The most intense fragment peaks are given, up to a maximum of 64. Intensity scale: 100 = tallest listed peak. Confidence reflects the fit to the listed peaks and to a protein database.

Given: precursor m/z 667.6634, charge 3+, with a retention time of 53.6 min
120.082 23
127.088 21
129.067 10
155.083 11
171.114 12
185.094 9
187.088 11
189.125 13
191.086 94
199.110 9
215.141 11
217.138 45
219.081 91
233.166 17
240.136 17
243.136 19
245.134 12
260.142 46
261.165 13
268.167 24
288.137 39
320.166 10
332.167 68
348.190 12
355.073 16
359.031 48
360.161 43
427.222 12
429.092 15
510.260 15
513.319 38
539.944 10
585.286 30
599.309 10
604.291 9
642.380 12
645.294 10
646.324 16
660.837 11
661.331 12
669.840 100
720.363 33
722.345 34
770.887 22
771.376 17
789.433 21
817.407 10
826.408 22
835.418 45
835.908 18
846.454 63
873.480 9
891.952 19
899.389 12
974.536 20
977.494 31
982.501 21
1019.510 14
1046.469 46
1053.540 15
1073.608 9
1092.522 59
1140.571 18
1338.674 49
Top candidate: M(ox)ALETTPTSAFLHHQMGL
Estimated probability: 99%
PTMs: oxidation on M1
Theoretical neutral mass: 1999.9496 Da
Explained intensity: 48%
Bonds covered: 12 of 17
Protein match: Protein IFIT1 homolog B (IFIT1B, Q5T764)
Precursor neutral mass: 1999.968 Da
Order not fixed by the main ion series: M1-A2, P7-T8, F11-L12, H14-Q15, G17-L18
Peaks accounted for:
- imm(F), 120.08
- b2-CH4SO, 155.08
- y2-H2O, 171.11
- y2, 189.13
- a2, 191.09
- int TP, 199.11
- int LE-CO, 215.14
- b2, 219.08
- int LE, 243.14
- b3-CH4SO, 268.17
- y3, 320.17
- b3, 332.17
- y5, 585.29
- b6-CH4SO, 599.31
- b6-H2O, 645.29
- y12-H2O^2, 660.84
- y12-NH3^2, 661.33
- y12^2, 669.84
- y13^2, 720.36
- y6, 722.35
- y14^2, 770.89
- y15-H2O^2, 826.41
- y16^2, 891.95
- y8, 982.50
- y9, 1053.54
- y10, 1140.57
- y12, 1338.67

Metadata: The sample was sourced from Homo sapiens. Frag. method: HCD.